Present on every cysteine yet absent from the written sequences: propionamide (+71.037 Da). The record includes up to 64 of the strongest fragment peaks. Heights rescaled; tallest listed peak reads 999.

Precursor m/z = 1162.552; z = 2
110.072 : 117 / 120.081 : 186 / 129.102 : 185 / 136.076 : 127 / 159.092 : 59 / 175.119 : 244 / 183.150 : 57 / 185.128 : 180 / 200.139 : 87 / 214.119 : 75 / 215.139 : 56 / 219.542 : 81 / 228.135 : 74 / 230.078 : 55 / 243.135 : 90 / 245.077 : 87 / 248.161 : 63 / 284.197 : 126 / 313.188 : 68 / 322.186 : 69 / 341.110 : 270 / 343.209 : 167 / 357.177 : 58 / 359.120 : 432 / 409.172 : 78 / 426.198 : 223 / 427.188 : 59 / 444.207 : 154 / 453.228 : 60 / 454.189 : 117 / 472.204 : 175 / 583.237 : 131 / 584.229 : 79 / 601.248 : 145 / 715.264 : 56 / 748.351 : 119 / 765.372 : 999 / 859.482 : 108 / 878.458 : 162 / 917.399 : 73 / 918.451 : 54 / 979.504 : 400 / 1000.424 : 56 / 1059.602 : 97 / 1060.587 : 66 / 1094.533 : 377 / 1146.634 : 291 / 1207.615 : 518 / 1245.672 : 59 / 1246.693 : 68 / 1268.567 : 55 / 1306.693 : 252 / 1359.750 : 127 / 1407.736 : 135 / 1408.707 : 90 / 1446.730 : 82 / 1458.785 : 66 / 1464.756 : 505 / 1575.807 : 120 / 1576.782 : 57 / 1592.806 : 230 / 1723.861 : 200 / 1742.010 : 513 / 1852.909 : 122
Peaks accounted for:
y1 175.119
y2 322.186
y3 453.228
y6 765.372
y7 878.458
y8 979.504
y9 1094.533
y10 1207.615
y11 1306.693
y12 1407.736
y13 1464.756
y14 1592.806
y15 1723.861
y16 1852.909
b2 245.077
b3 359.120
b4 472.204
b5 601.248
y6-NH3 748.351
b3-H2O 341.110
b4-H2O 454.189
b5-H2O 583.237
b6-NH3 715.264
a4 444.207
int(NI-CO) 200.139
int(TL) 215.139
int(NI) 228.135
int(DN) 230.078
int(IE) 243.135
int(NIE) 357.177
immonium F 120.081
Candidate: EDNIEMQGTVLDTLPNTMFR
Conf.: 99%
Formula: C98H158N26O35S2
Share of listed intensity explained: 64%
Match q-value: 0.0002
Measured neutral mass: 2323.089 Da
Order not fixed by the main ion series: E1-D2, P15-T17

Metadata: The peptides result from digestion with trypsin. The mass spectrometer used for acquisition was Q Exactive.